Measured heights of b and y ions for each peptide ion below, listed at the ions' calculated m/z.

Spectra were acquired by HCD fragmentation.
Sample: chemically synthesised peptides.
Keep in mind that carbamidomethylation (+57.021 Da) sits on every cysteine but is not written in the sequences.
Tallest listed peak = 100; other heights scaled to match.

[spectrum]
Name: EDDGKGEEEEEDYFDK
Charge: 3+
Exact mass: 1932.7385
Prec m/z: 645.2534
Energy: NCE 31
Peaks
147.113 | 48% y1; 245.077 | 13% b2; 262.140 | 77% y2; 409.208 | 100% y3; 572.271 | 100% y4; 687.298 | 96% y5; 695.270 | 12% y11++; 787.828 | 12% y13++
816.341 | 97% y6; 845.342 | 17% y14++; 945.384 | 67% y7; 1074.426 | 34% y8

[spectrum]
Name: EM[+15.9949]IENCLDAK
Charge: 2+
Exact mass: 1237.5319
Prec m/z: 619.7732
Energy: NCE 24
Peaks
147.113 | 13% y1; 218.150 | 32% y2; 277.085 | 35% b2; 333.177 | 36% y3; 390.169 | 9% b3; 425.192 | 1% y7++; 446.261 | 16% y4; 481.734 | 25% y8++
519.212 | 4% b4; 555.252 | 8% y9++; 606.292 | 34% y5; 633.255 | 2% b5; 720.334 | 90% y6; 793.286 | 2% b6; 849.377 | 100% y7; 906.370 | 1% b7
962.461 | 78% y8; 1021.396 | 3% b8; 1092.434 | 1% b9

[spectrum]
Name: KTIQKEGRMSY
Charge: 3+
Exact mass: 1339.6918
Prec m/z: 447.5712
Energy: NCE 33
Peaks
182.081 | 25% y1; 230.150 | 5% b2; 269.113 | 8% y2; 343.234 | 7% b3; 400.154 | 1% y3; 435.711 | 13% y7++; 471.293 | 6% b4; 499.740 | 16% y8++
536.800 | 1% b9++; 556.282 | 24% y9++; 580.316 | 4% b10++; 599.388 | 2% b5; 606.806 | 57% y10++; 613.276 | 88% y5; 742.319 | 100% y6; 870.414 | 50% y7
998.472 | 36% y8; 1111.556 | 1% y9

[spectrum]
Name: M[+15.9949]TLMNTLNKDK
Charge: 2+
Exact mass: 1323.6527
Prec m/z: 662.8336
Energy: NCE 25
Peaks
147.113 | 53% y1; 249.090 | 88% b2; 262.140 | 27% y2; 362.174 | 54% b3; 390.235 | 7% y3; 493.215 | 6% b4; 504.278 | 24% y4; 538.792 | 24% y9++
589.316 | 10% y10++; 607.258 | 8% b5; 718.409 | 20% y6; 832.452 | 57% y7; 963.493 | 100% y8; 1076.577 | 56% y9; 1178.554 | 24% b10

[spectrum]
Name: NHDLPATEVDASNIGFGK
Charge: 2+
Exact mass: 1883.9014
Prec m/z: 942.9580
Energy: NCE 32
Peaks
147.113 | 6% y1; 204.134 | 11% y2; 252.109 | 64% b2; 351.203 | 9% y3; 367.136 | 100% b3; 408.224 | 24% y4; 480.220 | 45% b4; 521.308 | 9% y5
546.751 | 3% b10++; 577.273 | 3% b5; 635.351 | 7% y6; 648.310 | 4% b6; 703.352 | 3% y14++; 722.383 | 9% y7; 793.420 | 18% y8; 878.400 | 6% b8
885.936 | 2% y17++; 908.447 | 10% y9; 1007.516 | 10% y10; 1092.496 | 4% b10; 1136.558 | 4% y11; 1163.533 | 4% b11; 1237.606 | 9% y12; 1308.643 | 4% y13
1364.608 | 2% b13; 1405.696 | 57% y14; 1518.780 | 8% y15; 1633.807 | 5% y16

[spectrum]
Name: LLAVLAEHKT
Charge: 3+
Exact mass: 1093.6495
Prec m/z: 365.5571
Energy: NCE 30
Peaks
120.066 | 7% y1; 227.175 | 34% b2; 248.160 | 26% y2; 293.153 | 4% y5++; 298.213 | 12% b3; 349.695 | 38% y6++; 385.219 | 57% y3; 397.281 | 5% b4
399.229 | 16% y7++; 434.748 | 12% y8++; 491.290 | 3% y9++; 514.262 | 21% y4; 585.299 | 86% y5; 698.383 | 100% y6; 797.452 | 22% y7; 868.489 | 11% y8

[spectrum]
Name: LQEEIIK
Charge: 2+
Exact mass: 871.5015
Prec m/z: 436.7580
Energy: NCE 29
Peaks
147.113 | 27% y1; 242.150 | 29% b2; 260.197 | 36% y2; 373.281 | 14% y3; 380.216 | 4% y6++; 500.235 | 20% b4; 502.324 | 16% y4; 631.366 | 100% y5
759.425 | 65% y6

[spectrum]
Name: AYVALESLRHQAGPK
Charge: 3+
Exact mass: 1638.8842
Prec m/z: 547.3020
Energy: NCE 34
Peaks
147.113 | 13% y1; 235.108 | 39% b2; 244.166 | 17% y2; 301.187 | 14% y3; 334.176 | 10% b3; 372.224 | 8% y4; 405.213 | 2% b4; 453.767 | 2% y8++
497.283 | 10% y9++; 500.283 | 5% y5; 518.297 | 1% b5; 561.804 | 13% y10++; 618.346 | 36% y11++; 634.841 | 1% b11++; 637.342 | 6% y6; 647.340 | 1% b6
653.865 | 100% y12++; 698.870 | 1% b13++; 703.399 | 96% y13++; 747.397 | 2% b14++; 784.931 | 8% y14++; 793.443 | 3% y7; 906.527 | 3% y8; 993.559 | 5% y9
1122.601 | 5% y10

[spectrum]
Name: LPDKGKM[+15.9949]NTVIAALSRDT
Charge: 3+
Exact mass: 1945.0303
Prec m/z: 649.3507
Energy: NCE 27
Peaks
120.066 | 4% y1; 211.144 | 7% b2; 235.092 | 1% y2; 296.158 | 1% y5++; 326.171 | 6% b3; 331.677 | 1% y6++; 367.196 | 2% y7++; 391.194 | 4% y3
393.713 | 1% b7++; 423.738 | 4% y8++; 450.734 | 4% b8++; 454.266 | 4% b4; 478.226 | 23% y4; 501.258 | 21% b9++; 511.287 | 1% b5; 550.792 | 90% b10++
591.310 | 31% y5; 607.334 | 47% b11++; 639.382 | 3% b6; 642.853 | 27% b12++; 662.347 | 64% y6; 678.371 | 20% b13++; 733.384 | 100% y7; 734.913 | 6% b14++
746.893 | 4% y14++; 778.429 | 1% b15++; 786.418 | 1% b7; 810.941 | 7% y15++; 846.468 | 97% y8; 868.454 | 12% y16++; 900.461 | 2% b8; 913.993 | 2% b17++
916.980 | 11% y17++; 945.536 | 15% y9; 1001.508 | 2% b9; 1046.584 | 2% y10; 1100.577 | 7% b10

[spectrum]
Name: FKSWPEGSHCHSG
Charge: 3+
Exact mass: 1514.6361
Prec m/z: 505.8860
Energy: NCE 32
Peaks
163.071 | 12% y2; 276.171 | 16% b2; 299.114 | 5% y5++; 300.130 | 7% y3; 323.671 | 1% b5++; 342.630 | 2% y6++; 363.203 | 4% b3; 371.140 | 6% y7++
435.662 | 3% y8++; 460.161 | 12% y4; 484.188 | 100% y9++; 549.282 | 4% b4; 577.228 | 8% y10++; 597.220 | 7% y5; 620.744 | 5% y11++; 677.293 | 1% b11++
684.252 | 5% y6; 684.791 | 5% y12++; 741.273 | 24% y7; 870.316 | 11% y8; 967.369 | 60% y9

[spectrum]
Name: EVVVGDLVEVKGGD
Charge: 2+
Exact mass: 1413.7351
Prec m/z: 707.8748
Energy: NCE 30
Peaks
134.045 | 4% y1; 191.066 | 1% y2; 229.118 | 100% b2; 248.088 | 2% y3; 328.187 | 75% b3; 376.183 | 60% y4; 427.255 | 9% b4; 475.251 | 29% y5
484.277 | 10% b5; 544.285 | 3% y11++; 584.335 | 1% b11++; 593.819 | 3% y12++; 599.304 | 5% b6; 604.294 | 34% y6; 703.362 | 28% y7; 712.388 | 15% b7
811.456 | 4% b8; 816.446 | 14% y8; 931.473 | 11% y9; 940.499 | 2% b9; 988.495 | 64% y10; 1039.567 | 1% b10; 1087.563 | 34% y11; 1186.631 | 13% y12

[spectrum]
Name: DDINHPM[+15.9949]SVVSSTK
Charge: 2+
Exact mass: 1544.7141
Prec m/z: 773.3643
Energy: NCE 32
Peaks
147.113 | 41% y1; 231.061 | 18% b2; 248.160 | 43% y2; 335.193 | 36% y3; 344.145 | 23% b3; 420.171 | 4% b7++; 422.225 | 68% y4; 458.188 | 14% b4
476.244 | 12% y9++; 513.221 | 6% b9++; 521.293 | 25% y5; 544.774 | 25% y10++; 595.247 | 87% b5; 601.795 | 15% y11++; 620.361 | 8% y6; 658.337 | 20% y12++
692.300 | 5% b6; 707.393 | 13% y7; 715.851 | 12% y13++; 854.429 | 6% y8; 926.367 | 9% b8; 951.482 | 100% y9; 1025.436 | 20% b9; 1088.541 | 11% y10
1124.504 | 22% b10; 1202.583 | 6% y11; 1298.568 | 5% b12

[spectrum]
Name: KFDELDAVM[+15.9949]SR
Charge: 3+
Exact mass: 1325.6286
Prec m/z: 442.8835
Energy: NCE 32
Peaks
175.119 | 26% y1; 254.631 | 9% y4++; 262.151 | 24% y2; 276.171 | 7% b2; 290.150 | 4% y5++; 391.198 | 12% b3; 409.186 | 100% y3; 508.255 | 47% y4
520.240 | 49% b4; 579.292 | 30% y5; 633.324 | 23% b5; 694.319 | 22% y6; 748.351 | 44% b6; 819.388 | 30% b7; 918.457 | 4% b8

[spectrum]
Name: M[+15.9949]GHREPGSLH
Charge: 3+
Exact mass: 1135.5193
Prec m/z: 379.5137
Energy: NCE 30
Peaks
156.077 | 100% y1; 249.616 | 4% b4++; 255.637 | 5% y5++; 269.161 | 7% y2; 314.137 | 3% b5++; 356.193 | 3% y3; 391.174 | 2% b7++; 398.209 | 7% y7++
413.214 | 7% y4; 434.690 | 2% b8++; 466.738 | 8% y8++; 495.249 | 10% y9++; 510.267 | 9% y5